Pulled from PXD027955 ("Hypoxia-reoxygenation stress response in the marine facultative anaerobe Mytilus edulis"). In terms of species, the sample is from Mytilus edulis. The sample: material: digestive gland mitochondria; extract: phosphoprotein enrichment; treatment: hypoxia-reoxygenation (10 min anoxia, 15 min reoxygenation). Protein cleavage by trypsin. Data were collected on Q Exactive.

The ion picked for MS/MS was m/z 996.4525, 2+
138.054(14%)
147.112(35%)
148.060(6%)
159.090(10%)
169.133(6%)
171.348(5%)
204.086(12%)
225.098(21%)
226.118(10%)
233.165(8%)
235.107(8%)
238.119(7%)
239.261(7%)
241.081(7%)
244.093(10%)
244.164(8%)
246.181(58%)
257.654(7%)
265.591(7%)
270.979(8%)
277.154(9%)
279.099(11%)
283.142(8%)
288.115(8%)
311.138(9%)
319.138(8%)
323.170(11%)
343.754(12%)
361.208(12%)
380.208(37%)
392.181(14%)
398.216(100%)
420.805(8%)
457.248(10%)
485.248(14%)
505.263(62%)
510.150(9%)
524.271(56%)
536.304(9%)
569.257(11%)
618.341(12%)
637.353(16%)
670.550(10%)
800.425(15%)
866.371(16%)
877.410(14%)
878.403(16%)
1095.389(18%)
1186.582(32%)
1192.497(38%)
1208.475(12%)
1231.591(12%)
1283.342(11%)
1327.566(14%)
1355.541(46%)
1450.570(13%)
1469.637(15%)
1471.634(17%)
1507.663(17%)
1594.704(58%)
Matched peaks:
y1: 147.112
y2: 246.181
y3: 361.208
y4: 524.271
y5: 637.353
y6: 800.425
y12: 1507.663
y13: 1594.704
y14^2+: 866.371
b3: 398.216
b4: 485.248
b10: 1192.497
b11: 1355.541
b3-H2O: 380.208
a2: 233.165
int(HS): 225.098
int(SF): 235.107
int(YI): 277.154
int(DY): 279.099
int(DYI): 392.181
Call: FLHSFEDNSDYIYDVK
Match probability: 0.99
Molecular formula: C92H126N20O30 | Intensity explained: 55% | Cleavages seen: 9 of 15 | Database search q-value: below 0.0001 | Neutral mass: 1990.890 Da